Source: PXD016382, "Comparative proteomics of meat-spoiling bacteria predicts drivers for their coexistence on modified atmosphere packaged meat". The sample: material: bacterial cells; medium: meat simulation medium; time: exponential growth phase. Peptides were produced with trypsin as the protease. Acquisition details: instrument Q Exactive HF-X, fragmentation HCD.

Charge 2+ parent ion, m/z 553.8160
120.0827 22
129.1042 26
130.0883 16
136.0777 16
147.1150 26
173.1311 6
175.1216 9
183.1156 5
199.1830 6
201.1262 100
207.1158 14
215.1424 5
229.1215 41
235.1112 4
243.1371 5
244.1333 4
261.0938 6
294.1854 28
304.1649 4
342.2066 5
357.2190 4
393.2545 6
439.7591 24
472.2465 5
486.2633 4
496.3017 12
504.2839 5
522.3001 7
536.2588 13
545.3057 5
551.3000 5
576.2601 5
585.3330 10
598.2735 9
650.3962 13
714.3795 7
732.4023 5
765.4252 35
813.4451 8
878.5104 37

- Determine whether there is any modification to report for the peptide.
  No, none.

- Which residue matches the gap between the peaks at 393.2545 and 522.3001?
  Gap 129.0456: glutamate (E), residue mass 129.0426.

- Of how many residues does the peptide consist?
  It has 9 residues.

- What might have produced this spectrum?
  DLLDKEVFK
ID confidence: 99%

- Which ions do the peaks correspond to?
  F immonium at 120.08, y1-H2O at 129.10, y1-NH3 at 130.09, y1 at 147.12, a2 at 201.13, b2 at 229.12, DK internal at 244.13, y2 at 294.19, b3 at 342.21, LDK internal at 357.22, y3 at 393.25, y7²⁺ at 439.76, b8-NH3²⁺ at 472.25, LDKE internal at 486.26, y8²⁺ at 496.30, y4-H2O at 504.28, y4 at 522.30, prec-NH3²⁺ at 545.31, b5 at 585.33, y5 at 650.40, b6 at 714.38, y6 at 765.43, b7 at 813.45, y7 at 878.51

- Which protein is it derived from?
  Adenylosuccinate synthetase (purA, A0A1D2LGJ9, Brochothrix thermosphacta), residues 149 to 157.